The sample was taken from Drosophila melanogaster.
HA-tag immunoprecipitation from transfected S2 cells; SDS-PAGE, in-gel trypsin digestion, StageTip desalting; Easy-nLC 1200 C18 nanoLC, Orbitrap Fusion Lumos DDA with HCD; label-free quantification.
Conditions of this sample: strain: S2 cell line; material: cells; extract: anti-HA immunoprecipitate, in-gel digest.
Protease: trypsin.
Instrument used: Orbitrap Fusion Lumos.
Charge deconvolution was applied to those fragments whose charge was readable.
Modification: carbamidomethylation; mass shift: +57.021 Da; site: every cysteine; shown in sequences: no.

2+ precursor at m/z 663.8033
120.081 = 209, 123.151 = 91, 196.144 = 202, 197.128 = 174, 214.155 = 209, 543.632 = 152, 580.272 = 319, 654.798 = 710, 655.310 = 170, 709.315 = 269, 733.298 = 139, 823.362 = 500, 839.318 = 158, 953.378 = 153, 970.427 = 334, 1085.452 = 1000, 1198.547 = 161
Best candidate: QIDFNEFEER - 0.99
Monoisotopic mass: 1325.5888 Da
Mass error: +2.4 ppm
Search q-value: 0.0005
Precursor neutral mass: 1325.592 Da
Annotated peaks:
mz,ion
580.272,y4
709.315,y5
823.362,y6
970.427,y7
1085.452,y8
1198.547,y9
214.155,a2
654.798,precursor-H2O²⁺
120.081,imm(F)